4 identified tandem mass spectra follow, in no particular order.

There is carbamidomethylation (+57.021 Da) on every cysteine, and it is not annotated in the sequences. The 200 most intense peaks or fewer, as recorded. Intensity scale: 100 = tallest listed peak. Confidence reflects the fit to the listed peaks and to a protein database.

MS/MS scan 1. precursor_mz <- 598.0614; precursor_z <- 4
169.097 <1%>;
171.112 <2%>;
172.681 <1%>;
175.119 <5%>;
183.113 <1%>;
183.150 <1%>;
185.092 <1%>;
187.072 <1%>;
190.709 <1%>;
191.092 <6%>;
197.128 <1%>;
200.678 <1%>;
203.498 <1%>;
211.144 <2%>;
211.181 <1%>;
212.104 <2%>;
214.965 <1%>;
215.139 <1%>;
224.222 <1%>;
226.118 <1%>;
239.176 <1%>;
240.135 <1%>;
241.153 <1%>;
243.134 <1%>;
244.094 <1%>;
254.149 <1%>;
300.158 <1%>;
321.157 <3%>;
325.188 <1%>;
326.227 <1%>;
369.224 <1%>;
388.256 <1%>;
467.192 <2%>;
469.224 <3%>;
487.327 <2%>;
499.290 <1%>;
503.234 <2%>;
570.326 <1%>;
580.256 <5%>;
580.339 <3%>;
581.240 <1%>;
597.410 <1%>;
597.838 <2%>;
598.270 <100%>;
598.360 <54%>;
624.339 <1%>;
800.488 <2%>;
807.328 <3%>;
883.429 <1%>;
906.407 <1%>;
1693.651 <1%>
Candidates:
* HDVDPNEVVAVGDEIEALVLQK (fairly confident)
Modifications: none
Precursor mass error: -0.3 ppm
Organism: Streptomyces rimosus
Annotated peaks: 388.256 -> y(3) | 467.192 -> b(4) | 487.327 -> y(4) | 503.234 -> b(9)++ | 570.326 -> y(10)-H2O++ | 800.488 -> y(7) | 807.328 -> b(7) | 906.407 -> b(8)

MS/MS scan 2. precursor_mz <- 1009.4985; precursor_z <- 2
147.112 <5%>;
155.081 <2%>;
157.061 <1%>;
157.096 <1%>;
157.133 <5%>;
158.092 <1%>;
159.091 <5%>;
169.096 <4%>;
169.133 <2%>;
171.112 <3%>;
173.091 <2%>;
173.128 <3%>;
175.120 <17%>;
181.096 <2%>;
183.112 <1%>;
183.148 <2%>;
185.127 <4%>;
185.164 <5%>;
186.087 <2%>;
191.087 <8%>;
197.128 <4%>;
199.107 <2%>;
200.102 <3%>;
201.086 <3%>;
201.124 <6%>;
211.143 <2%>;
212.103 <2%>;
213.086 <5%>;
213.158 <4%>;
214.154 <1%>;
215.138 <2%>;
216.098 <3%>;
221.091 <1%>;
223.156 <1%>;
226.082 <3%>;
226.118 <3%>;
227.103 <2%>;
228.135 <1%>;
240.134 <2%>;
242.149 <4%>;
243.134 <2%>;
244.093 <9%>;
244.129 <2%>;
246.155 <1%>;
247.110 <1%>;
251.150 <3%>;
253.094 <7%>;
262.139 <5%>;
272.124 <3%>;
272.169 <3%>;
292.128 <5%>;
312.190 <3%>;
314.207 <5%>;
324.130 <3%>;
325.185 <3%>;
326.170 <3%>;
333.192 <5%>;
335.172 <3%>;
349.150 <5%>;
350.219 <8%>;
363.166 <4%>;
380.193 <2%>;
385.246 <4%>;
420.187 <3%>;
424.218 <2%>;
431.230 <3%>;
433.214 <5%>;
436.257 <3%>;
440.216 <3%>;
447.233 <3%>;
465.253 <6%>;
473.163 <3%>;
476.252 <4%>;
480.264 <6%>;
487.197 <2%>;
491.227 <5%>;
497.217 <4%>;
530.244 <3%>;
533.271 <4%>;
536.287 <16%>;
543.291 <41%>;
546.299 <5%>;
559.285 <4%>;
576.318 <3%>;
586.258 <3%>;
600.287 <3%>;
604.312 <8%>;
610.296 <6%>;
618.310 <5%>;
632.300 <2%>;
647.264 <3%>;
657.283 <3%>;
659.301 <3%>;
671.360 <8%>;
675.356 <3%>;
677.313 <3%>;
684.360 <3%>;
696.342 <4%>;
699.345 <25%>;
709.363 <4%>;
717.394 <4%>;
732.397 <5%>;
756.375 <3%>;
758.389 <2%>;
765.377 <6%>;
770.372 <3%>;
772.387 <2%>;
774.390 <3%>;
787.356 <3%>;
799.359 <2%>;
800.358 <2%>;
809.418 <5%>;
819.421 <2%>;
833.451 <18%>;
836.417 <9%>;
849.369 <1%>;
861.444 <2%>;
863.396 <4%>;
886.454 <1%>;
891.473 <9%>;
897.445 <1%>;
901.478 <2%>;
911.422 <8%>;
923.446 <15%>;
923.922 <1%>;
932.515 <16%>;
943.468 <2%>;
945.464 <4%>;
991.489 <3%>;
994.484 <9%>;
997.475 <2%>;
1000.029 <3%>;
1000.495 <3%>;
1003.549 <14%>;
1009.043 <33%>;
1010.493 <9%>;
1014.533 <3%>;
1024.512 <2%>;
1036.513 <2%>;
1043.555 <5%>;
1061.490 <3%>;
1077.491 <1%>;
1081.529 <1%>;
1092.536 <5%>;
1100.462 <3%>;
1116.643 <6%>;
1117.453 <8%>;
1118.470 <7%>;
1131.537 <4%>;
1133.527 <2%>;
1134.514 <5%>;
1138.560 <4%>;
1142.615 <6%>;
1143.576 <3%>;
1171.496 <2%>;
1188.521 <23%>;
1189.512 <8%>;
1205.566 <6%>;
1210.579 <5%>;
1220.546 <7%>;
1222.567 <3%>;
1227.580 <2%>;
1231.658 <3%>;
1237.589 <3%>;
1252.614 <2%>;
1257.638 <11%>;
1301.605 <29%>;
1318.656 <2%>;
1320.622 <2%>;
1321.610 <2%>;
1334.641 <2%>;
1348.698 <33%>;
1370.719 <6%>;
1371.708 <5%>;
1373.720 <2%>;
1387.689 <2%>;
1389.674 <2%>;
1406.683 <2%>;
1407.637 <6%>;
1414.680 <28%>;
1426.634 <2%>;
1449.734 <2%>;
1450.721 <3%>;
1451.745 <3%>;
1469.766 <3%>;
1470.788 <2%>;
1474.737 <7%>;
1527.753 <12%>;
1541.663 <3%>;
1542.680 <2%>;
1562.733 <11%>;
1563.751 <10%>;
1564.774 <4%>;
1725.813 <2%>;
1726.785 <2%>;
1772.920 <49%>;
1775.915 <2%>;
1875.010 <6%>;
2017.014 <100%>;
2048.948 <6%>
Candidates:
* AAGYQILLANTDEDPAAER (fairly confident)
Modifications: none
Precursor mass error: +3.6 ppm
Organism: Streptomyces rimosus
Annotated peaks: 158.092 -> y(1)-NH3 | 175.120 -> y(1) | 200.102 -> b(3) | 335.172 -> a(4) | 363.166 -> b(4) | 491.227 -> b(5) | 543.291 -> y(5) | 576.318 -> a(6) | 586.258 -> y(11)-NH3++ | 604.312 -> b(6) | 699.345 -> y(13)-NH3++ | 717.394 -> b(7) | 787.356 -> y(7) | 819.421 -> y(15)-H2O++ | 1000.495 -> precursor-H2O++ | 1100.462 -> y(10)-NH3 | 1171.496 -> y(11)-NH3 | 1188.521 -> y(11) | 1231.658 -> b(12) | 1301.605 -> y(12) | 1414.680 -> y(13) | 1527.753 -> y(14)

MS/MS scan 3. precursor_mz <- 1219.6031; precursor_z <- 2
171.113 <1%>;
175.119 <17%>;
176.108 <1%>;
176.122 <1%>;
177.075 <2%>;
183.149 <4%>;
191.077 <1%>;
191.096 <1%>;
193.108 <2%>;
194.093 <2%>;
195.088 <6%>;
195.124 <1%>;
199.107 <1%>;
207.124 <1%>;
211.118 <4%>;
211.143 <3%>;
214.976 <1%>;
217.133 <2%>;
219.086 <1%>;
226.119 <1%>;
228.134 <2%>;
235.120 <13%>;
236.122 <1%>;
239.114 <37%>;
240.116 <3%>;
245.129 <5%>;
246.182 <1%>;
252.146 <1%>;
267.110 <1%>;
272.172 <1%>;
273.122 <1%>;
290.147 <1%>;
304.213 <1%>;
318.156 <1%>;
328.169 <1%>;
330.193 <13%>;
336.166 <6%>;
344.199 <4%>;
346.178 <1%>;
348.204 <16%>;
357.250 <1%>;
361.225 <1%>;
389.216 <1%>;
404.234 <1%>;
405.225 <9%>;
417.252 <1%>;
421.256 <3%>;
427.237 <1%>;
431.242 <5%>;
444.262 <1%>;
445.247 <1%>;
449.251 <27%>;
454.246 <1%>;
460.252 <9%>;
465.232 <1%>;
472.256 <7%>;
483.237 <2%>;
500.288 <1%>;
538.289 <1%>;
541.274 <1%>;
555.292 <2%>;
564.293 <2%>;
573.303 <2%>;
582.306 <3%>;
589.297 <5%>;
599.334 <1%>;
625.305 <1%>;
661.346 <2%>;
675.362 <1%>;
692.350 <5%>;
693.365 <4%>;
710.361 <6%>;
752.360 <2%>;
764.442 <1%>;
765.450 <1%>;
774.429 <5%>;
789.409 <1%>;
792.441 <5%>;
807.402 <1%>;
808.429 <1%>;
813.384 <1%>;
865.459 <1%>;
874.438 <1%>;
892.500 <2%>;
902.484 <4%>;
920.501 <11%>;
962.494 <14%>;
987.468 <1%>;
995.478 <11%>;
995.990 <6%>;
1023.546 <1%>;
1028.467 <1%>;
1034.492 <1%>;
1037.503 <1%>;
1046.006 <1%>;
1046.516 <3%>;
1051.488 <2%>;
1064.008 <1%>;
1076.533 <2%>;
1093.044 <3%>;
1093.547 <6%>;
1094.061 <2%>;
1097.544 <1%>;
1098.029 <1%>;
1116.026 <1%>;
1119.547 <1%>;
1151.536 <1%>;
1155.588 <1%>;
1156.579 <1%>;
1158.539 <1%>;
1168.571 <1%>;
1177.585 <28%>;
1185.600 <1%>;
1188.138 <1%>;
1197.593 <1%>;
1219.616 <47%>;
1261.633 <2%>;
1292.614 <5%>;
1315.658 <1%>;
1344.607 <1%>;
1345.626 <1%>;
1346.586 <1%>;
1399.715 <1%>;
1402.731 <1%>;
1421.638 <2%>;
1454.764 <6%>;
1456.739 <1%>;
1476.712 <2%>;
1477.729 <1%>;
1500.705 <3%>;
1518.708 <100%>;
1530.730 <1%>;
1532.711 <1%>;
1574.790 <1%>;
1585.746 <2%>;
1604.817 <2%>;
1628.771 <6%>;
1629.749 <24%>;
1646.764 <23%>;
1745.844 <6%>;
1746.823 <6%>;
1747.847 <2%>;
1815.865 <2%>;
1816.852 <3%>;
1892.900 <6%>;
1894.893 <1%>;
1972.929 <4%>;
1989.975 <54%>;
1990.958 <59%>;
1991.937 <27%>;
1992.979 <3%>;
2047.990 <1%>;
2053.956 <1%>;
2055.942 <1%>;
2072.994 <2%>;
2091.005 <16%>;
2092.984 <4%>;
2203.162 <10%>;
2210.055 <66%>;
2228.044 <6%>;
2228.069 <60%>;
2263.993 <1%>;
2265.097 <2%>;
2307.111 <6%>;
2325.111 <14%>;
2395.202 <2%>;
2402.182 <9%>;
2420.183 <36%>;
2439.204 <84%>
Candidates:
* LPHTPFVQPEDTNPLYEAVDR (confident)
Modifications: none
Precursor mass error: +0.1 ppm
Organism: Streptomyces rimosus
Annotated peaks: 171.113 -> internal AV | 175.119 -> y(1) | 176.122 -> y(1) isotope | 183.149 -> a(2) | 199.107 -> internal TP | 207.124 -> internal PH-CO | 211.118 -> internal HT-CO | 211.143 -> b(2) | 217.133 -> internal PF-CO | 226.119 -> internal QP | 228.134 -> internal VQ | 235.120 -> internal PH | 236.122 -> internal PH isotope | 239.114 -> internal HT | 240.116 -> internal HT isotope | 245.129 -> internal PF | 273.122 -> y(2)-NH3 | 290.147 -> y(2) | 318.156 -> internal PHT-H2O | 330.193 -> b(3)-H2O | 336.166 -> internal PHT | 344.199 -> internal PFV | 346.178 -> internal TPF | 348.204 -> b(3) | 389.216 -> y(3) | 421.256 -> a(4) | 431.242 -> b(4)-H2O | 445.247 -> internal TPFV | 449.251 -> b(4) | 460.252 -> y(4) | 472.256 -> internal PFVQ | 483.237 -> internal HTPF | 589.297 -> y(5) | 675.362 -> b(6)-H2O | 693.365 -> b(6) | 752.360 -> y(6) | 764.442 -> a(7) | 774.429 -> b(7)-H2O | 792.441 -> b(7) | 892.500 -> a(8) | 902.484 -> b(8)-H2O | 920.501 -> b(8) | 962.494 -> y(8) | 995.478 -> y(17)++ | 1037.503 -> y(18)-NH3++ | 1046.006 -> y(18)++ | 1046.516 -> y(18)++ isotope | 1076.533 -> y(9) | 1177.585 -> y(10) | 1261.633 -> b(11) | 1292.614 -> y(11) | 1421.638 -> y(12) | 1476.712 -> b(13) | 1500.705 -> y(13)-H2O | 1518.708 -> y(13) | 1628.771 -> y(14)-H2O | 1629.749 -> y(14)-NH3 | 1646.764 -> y(14) | 1745.844 -> y(15) | 1892.900 -> y(16) | 1972.929 -> y(17)-NH3 | 1989.975 -> y(17) | 2072.994 -> y(18)-H2O | 2091.005 -> y(18) | 2210.055 -> y(19)-H2O | 2228.069 -> y(19) | 2307.111 -> y(20)-H2O | 2325.111 -> y(20)

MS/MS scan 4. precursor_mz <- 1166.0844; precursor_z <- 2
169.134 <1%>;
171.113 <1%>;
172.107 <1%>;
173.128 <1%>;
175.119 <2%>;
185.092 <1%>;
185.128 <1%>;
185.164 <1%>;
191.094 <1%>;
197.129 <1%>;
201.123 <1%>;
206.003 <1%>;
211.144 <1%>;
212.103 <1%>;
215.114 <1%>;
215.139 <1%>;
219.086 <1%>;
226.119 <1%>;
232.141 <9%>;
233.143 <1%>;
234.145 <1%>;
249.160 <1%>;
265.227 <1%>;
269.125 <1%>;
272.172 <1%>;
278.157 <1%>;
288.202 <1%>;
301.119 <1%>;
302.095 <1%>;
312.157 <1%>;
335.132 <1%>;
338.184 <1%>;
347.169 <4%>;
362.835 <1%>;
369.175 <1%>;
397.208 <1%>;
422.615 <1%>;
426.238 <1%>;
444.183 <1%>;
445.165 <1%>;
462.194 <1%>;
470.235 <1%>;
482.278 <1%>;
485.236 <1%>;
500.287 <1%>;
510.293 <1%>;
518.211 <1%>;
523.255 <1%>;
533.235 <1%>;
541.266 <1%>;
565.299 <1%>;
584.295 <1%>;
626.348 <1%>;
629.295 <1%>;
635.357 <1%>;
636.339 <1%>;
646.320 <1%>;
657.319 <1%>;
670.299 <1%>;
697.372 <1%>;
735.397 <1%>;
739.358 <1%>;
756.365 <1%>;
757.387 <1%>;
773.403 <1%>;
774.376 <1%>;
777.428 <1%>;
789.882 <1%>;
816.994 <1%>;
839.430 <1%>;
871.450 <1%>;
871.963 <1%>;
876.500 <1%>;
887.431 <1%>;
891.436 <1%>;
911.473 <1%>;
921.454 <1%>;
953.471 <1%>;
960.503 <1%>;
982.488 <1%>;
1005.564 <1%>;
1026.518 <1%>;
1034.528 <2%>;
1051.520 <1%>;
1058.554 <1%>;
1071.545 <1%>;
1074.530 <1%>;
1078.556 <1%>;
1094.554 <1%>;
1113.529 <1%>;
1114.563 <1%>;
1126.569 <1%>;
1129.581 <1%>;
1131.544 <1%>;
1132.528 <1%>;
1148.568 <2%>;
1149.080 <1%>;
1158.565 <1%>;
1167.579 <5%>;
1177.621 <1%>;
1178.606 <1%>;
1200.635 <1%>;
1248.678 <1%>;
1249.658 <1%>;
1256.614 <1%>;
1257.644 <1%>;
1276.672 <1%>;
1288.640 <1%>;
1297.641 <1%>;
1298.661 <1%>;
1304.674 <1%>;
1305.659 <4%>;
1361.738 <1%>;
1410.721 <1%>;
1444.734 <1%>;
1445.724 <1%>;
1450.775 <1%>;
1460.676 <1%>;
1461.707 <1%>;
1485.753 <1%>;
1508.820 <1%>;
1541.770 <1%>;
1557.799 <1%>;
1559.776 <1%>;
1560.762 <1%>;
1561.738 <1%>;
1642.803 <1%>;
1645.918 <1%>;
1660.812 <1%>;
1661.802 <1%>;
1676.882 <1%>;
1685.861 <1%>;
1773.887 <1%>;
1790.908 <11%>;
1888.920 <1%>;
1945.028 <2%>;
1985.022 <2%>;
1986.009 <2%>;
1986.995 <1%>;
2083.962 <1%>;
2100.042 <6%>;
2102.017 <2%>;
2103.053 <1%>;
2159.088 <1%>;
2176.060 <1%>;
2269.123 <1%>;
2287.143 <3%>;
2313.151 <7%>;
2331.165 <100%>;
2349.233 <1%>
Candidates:
* ATGPVDIVTGDRDLFQLADDGR (fairly confident)
Modifications: none
Precursor mass error: +1.7 ppm
Organism: Streptomyces rimosus
Annotated peaks: 175.119 -> y(1) | 212.103 -> b(3)-H2O | 215.114 -> y(2)-NH3 | 232.141 -> y(2) | 233.143 -> y(2) isotope | 312.157 -> internal PVD | 347.169 -> y(3) | 369.175 -> internal GPVD | 426.238 -> b(5) | 444.183 -> y(4)-H2O | 445.165 -> y(4)-NH3 | 462.194 -> y(4) | 523.255 -> b(6)-H2O | 533.235 -> y(5) | 541.266 -> b(6) | 629.295 -> y(6)-NH3 | 636.339 -> b(7)-H2O | 646.320 -> y(6) | 739.358 -> y(13)++ | 756.365 -> y(7)-H2O | 774.376 -> y(7) | 789.882 -> y(14)++ | 921.454 -> y(8) | 953.471 -> y(17)++ | 1026.518 -> b(11) | 1034.528 -> y(9) | 1131.544 -> y(10)-H2O | 1132.528 -> y(10)-NH3 | 1288.640 -> y(11)-NH3 | 1297.641 -> b(13) | 1305.659 -> y(11) | 1410.721 -> b(14) | 1460.676 -> y(13)-NH3 | 1557.799 -> b(15) | 1561.738 -> y(14)-NH3 | 1660.812 -> y(15)-NH3 | 1661.802 -> y(15)-NH3 isotope | 1685.861 -> b(16) | 1773.887 -> y(16)-NH3 | 1790.908 -> y(16) | 1888.920 -> y(17)-NH3 | 2100.042 -> b(20) | 2159.088 -> y(20) | 2331.165 -> precursor

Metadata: Sample species: Streptomyces rimosus subsp. rimosus. Proteins were digested with trypsin. Tandem mass spectra were obtained on Q Exactive HF. These are deconvoluted peaks, so an ion of higher charge, the precursor included, can appear at its 1+ m/z.